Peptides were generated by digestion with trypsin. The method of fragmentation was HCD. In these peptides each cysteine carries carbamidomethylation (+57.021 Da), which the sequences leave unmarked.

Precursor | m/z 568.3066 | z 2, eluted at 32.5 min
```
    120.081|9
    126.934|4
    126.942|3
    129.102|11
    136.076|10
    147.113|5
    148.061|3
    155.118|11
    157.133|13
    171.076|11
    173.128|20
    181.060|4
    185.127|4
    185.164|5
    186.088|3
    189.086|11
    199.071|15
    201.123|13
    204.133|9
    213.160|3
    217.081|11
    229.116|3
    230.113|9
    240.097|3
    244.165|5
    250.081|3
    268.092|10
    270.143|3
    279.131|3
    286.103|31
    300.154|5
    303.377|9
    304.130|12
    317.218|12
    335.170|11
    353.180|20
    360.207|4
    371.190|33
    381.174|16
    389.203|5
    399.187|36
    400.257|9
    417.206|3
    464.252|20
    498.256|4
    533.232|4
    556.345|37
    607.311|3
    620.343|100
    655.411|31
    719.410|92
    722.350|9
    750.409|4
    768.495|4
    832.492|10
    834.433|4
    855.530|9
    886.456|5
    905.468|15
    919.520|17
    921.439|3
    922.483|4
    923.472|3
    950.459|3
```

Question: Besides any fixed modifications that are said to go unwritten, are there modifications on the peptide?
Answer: Yes, oxidation on M8.

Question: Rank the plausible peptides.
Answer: ESSIVGVM[Oxidation]LGK
How sure: very high, 99%

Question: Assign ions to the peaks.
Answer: 129.10 [y1-H2O] | 147.11 [y1] | 173.13 [internal SI-CO] | 185.16 [internal IV-CO] | 189.09 [a2] | 199.07 [b2-H2O] | 201.12 [internal SI] | 204.13 [y2] | 213.16 [internal IV] | 217.08 [b2] | 286.10 [b3-H2O] | 304.13 [internal GVM[Oxidation]] | 317.22 [y3] | 360.21 [y7++] | 399.19 [b4-H2O] | 400.26 [y4-CH4SO] | 464.25 [y4] | 498.26 [b5-H2O] | 556.35 [y6-CH4SO] | 620.34 [y6] | 655.41 [y7-CH4SO] | 719.41 [y7] | 768.50 [y8-CH4SO] | 832.49 [y8] | 855.53 [y9-CH4SO] | 919.52 [y9]

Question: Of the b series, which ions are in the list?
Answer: b2.